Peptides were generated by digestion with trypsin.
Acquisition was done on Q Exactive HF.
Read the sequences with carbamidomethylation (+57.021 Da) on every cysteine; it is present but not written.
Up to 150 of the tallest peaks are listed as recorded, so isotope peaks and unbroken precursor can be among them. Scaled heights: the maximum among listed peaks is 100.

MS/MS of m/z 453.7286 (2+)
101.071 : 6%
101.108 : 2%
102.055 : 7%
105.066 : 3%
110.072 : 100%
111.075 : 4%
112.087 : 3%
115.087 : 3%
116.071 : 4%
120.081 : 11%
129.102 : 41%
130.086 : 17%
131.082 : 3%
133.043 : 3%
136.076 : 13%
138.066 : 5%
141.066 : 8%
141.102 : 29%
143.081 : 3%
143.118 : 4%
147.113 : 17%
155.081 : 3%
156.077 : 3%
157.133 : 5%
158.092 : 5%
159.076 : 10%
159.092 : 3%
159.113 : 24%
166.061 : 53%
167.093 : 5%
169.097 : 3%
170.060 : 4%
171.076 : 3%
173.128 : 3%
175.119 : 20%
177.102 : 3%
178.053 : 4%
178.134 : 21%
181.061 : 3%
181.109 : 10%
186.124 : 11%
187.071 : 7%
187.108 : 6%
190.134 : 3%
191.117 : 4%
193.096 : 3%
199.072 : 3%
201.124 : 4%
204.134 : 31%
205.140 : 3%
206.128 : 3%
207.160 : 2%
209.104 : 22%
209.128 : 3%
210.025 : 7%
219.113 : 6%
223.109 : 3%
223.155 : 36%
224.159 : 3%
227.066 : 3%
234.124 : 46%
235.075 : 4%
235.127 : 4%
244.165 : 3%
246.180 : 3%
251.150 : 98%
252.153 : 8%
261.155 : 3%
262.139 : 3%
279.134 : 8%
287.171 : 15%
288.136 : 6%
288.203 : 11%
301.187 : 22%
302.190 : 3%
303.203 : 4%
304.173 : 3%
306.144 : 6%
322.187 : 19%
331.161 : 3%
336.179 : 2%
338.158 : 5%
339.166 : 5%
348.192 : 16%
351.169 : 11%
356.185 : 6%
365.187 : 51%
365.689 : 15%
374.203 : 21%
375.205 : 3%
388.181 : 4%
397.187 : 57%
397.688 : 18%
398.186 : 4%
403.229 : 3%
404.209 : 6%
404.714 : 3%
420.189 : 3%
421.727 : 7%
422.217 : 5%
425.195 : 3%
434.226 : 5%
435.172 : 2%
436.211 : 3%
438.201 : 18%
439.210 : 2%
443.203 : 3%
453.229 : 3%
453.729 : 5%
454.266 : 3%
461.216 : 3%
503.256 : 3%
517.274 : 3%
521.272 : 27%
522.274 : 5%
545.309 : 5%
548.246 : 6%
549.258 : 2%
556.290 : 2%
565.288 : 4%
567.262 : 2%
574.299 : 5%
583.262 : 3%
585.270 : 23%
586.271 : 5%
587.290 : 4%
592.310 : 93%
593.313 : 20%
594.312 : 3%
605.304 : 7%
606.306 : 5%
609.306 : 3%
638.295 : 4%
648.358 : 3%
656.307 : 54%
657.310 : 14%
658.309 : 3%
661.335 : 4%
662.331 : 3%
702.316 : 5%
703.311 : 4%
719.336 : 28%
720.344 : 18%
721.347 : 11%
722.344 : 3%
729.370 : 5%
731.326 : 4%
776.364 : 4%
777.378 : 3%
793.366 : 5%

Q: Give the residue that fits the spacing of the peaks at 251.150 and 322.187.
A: Gap: 71.037 | Match: alanine (A) | Residue mass: 71.037

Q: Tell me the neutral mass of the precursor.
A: Taking the proton mass 1.00728 off the m/z and then multiplying by 2 gives 905.443 Da.

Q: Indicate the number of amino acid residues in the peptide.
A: Residue count: 8.

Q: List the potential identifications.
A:
* LHAFSM[Oxidation]GK 99%

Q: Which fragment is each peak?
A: 101.108 imm. K | 110.072 imm. H | 111.075 imm. H M+1 | 120.081 imm. F | 129.102 y1-H2O | 130.086 y1-NH3 | 147.113 y1 | 186.124 y2-H2O | 187.108 y2-NH3 | 204.134 y2 | 205.140 y2 M+1 | 223.155 a2 | 224.159 a2 M+1 | 251.150 b2 | 252.153 b2 M+1 | 287.171 y3-CH4SO | 288.136 int. AFS-H2O | 304.173 b3-H2O | 306.144 int. AFS | 322.187 b3 | 351.169 y3 | 365.187 y7-CH4SO++ | 365.689 y7-CH4SO++ M+1 | 374.203 y4-CH4SO | 375.205 y4-CH4SO M+1 | 388.181 y7-H2O++ | 397.187 y7++ | 397.688 y7++ M+1 | 398.186 y7++ M+2 | 420.189 y4-H2O | 421.727 precursor-CH4SO++ | 438.201 y4 | 443.203 int. HAFS | 453.729 precursor++ | 521.272 y5-CH4SO | 522.274 y5-CH4SO M+1 | 556.290 b5 | 567.262 y5-H2O | 585.270 y5 | 586.271 y5 M+1 | 592.310 y6-CH4SO | 593.313 y6-CH4SO M+1 | 594.312 y6-CH4SO M+2 | 638.295 y6-H2O | 656.307 y6 | 657.310 y6 M+1 | 658.309 y6 M+2 | 729.370 y7-CH4SO | 793.366 y7

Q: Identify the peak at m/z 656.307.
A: That peak, m/z 656.307, is y6: the last 6 residues (AFSMGK), charge 1+.